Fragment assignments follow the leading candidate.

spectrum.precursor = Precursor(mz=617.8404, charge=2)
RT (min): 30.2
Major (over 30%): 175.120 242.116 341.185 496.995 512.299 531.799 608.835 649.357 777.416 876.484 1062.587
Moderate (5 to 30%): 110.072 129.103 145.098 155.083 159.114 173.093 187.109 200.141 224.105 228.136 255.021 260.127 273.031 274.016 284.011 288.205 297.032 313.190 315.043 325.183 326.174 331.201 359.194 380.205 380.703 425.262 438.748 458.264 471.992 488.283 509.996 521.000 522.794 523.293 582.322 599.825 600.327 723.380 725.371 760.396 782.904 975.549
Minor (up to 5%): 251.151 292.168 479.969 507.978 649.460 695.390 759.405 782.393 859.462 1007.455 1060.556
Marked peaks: {"175.12": "y1", "288.21": "y2", "425.26": "y3", "512.30": "y4", "649.36": "y5", "325.18": "y5++", "777.42": "y6", "876.48": "y7", "438.75": "y7++", "975.55": "y8", "488.28": "y8++", "1062.59": "y9", "531.80": "y9++", "582.32": "y10++", "173.09": "b2", "260.13": "b3", "359.19": "b4", "458.26": "b5", "723.38": "b7", "1060.56": "b10", "759.41": "y6-H2O", "760.40": "y6-NH3", "380.21": "y6-H2O++", "380.70": "y6-NH3++", "859.46": "y7-NH3", "522.79": "y9-H2O++", "155.08": "b2-H2O", "242.12": "b3-H2O", "341.19": "b4-H2O", "145.10": "a2", "331.20": "a4", "695.39": "a7", "608.84": "p-H2O++", "159.11": "int(SV-CO)", "187.11": "int(SV)", "200.14": "int(VQ-CO)", "228.14": "int(VQ)", "251.15": "int(HL)", "110.07": "immonium H"}
Peptide call: ATSVVQHSHLR
Confidence: 0.99
Modified residues: none; Chemical formula: C52H87N19O16; Monoisotopic mass: 1233.6578 Da; Precursor mass error: +6.8 ppm; Intensity explained: 75%; Protein: BTB/POZ domain-containing protein KCTD3 (KCTD3, Q9Y597); Residues: 614-624; Precursor neutral mass: 1233.666 Da; Residues the ladder does not order: none

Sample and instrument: The sample was taken from Homo sapiens. Fragmentation used: HCD.